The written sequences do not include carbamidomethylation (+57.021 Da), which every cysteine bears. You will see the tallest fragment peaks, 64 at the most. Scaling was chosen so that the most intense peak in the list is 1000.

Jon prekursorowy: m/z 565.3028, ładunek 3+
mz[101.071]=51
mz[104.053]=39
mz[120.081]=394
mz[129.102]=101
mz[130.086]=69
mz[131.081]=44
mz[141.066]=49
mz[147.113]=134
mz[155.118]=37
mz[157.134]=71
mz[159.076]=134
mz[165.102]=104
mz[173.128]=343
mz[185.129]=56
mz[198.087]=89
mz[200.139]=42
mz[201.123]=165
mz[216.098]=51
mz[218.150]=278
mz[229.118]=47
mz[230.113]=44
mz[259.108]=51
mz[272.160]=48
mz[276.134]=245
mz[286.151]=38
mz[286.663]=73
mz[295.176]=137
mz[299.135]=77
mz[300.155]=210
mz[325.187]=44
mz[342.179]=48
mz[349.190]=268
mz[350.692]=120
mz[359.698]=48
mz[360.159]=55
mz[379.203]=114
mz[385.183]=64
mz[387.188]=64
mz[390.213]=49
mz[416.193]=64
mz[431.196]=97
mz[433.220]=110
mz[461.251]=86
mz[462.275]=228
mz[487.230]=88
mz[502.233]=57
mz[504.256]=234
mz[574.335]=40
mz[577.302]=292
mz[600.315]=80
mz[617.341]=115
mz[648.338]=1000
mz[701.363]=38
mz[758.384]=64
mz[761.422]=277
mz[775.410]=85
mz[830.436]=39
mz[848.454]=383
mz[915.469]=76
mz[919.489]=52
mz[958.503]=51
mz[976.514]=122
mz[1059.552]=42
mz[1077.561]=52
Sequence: FQR(+0.98)AITGASLADIMAK
Confidence in the match: 80%
Alternatives: FQ(+0.98)RAITGASLADIMAK, probability 20%
These differ only in where the modification sits.
Protein's organism: Homo sapiens
Neutral mass: 1692.887 Da
Fragment assignments for the leading candidate: 147.113 is y1, 218.150 is y2, 349.190 is y3, 462.275 is y4, 577.302 is y5, 648.338 is y6, 761.422 is y7, 848.454 is y8, 919.489 is y9, 976.514 is y10, 1077.561 is y11, 276.134 is b2, 433.220 is b3, 504.256 is b4, 617.341 is b5, 359.698 is b6^2+, 775.410 is b7, 129.102 is y1-H2O, 130.086 is y1-NH3, 200.139 is y2-H2O, 201.123 is y2-NH3, 830.436 is y8-H2O, 958.503 is y10-H2O, 1059.552 is y11-H2O, 259.108 is b2-NH3, 416.193 is b3-NH3, 487.230 is b4-NH3, 600.315 is b5-NH3, 701.363 is b6-NH3, 350.692 is b6-H2O^2+, 758.384 is b7-NH3, 379.203 is b7-H2O^2+, 915.469 is b9-H2O, 131.081 is int(TG-CO), 141.066 is int(TG-H2O), 157.134 is int(AI-CO), 159.076 is int(TG), 185.129 is int(AI), 198.087 is int(GAS-H2O), 216.098 is int(GAS), 229.118 is int(DI), 230.113 is int(TGA), 272.160 is int(ITG), 286.151 is int(QR(+0.98)), 300.155 is int(LAD), 360.159 is int(DIM), 387.188 is int(SLAD), 431.196 is int(ADIM), 101.071 is imm(Q), 104.053 is imm(M), 120.081 is imm(F)

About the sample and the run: Organism of origin: Homo sapiens. Recorded for this sample: material: saliva; clinical group: healthy; fraction: 2. Protease used: trypsin. Peptides were fragmented with HCD.